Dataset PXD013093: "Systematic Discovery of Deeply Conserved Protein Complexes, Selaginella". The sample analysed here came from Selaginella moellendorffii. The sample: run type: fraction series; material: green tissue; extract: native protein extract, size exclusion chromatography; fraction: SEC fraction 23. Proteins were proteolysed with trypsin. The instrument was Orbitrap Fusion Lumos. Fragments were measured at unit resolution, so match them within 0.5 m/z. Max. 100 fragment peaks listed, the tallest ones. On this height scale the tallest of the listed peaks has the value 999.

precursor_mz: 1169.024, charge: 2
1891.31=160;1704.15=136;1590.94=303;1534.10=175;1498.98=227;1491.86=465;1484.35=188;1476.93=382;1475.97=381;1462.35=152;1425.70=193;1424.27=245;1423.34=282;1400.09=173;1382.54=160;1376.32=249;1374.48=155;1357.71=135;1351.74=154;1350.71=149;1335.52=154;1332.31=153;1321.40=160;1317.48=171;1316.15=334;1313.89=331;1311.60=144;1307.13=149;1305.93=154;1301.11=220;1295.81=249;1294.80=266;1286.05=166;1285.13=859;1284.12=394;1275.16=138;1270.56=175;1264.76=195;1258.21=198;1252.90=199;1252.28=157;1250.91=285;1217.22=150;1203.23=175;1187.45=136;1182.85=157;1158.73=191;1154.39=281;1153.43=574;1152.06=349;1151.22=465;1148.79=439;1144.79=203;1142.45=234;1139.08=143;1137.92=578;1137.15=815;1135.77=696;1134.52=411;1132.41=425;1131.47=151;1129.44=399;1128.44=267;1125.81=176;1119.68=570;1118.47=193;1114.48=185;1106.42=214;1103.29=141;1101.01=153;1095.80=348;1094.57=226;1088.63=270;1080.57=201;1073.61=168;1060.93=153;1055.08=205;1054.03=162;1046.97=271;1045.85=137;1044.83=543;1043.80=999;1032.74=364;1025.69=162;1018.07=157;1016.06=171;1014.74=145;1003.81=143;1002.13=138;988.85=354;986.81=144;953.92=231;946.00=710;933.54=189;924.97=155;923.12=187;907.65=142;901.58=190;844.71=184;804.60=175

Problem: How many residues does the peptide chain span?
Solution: Residue count: 21.

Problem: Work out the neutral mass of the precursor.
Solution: It is 2336.033 Da, since (m/z − 1.00728) × 2 gives that value.

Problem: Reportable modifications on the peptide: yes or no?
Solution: Yes, list oxidation on M11.

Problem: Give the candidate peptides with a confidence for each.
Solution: MSNVSDLDGLM[Oxidation]DPAAYEEHVK
Probability: 0.99
Next best: none in contention

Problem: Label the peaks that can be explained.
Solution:
804.60 → y(6)+
844.71 → b(8)-H2O+
901.58 → b(9)-H2O+
953.92 → y(17)++
1014.74 → b(10)-H2O+
1025.69 → y(9)-H2O+
1032.74 → b(10)+
1043.80 → y(9)+
1044.83 → y(9)+ isotope
1158.73 → y(10)+
1294.80 → b(12)+
1295.81 → b(12)+ isotope
1305.93 → y(11)+
1475.97 → y(13)+
1476.93 → y(13)+ isotope
1590.94 → y(14)+
1704.15 → y(15)+

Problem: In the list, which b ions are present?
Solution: b10 and b12.